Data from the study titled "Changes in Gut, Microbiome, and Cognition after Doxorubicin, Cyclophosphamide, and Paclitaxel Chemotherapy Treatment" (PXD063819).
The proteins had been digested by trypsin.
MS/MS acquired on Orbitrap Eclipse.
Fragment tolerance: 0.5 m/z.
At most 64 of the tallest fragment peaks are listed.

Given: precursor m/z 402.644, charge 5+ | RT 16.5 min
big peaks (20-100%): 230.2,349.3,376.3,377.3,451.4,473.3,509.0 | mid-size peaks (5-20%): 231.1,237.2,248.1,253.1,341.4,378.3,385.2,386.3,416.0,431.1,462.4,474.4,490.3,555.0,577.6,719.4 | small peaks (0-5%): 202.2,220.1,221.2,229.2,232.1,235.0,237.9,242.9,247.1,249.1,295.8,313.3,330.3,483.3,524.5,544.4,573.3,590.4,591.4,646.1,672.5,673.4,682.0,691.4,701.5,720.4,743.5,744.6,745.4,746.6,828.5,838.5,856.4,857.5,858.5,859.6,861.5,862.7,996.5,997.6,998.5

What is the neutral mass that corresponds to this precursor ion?
That works out to 2008.184 Da: (m/z − 1.00728) × 5.

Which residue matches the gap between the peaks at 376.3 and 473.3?
A gap of 97.0 fits proline (P), residue mass 97.1.

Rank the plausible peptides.
(+229.16)-FLTQHHDAK(+229.16)PK(+229.16), very high, 99%

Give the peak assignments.
237.2: y2^2+
349.3: a1
376.3: y1
377.3: b1
378.3: b1 isotope
451.4: y4^2+
462.4: a2
473.3: y2
474.4: y2 isotope
490.3: b2
509.0: y5^2+
555.0: b7^2+
573.3: b3-H2O
577.6: y6^2+
590.4: b8^2+
591.4: b3
691.4: a4
719.4: b4
720.4: b4 isotope
856.4: b5
857.5: b5 isotope

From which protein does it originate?
Angiogenin (Ang, P21570), residues 33 to 43.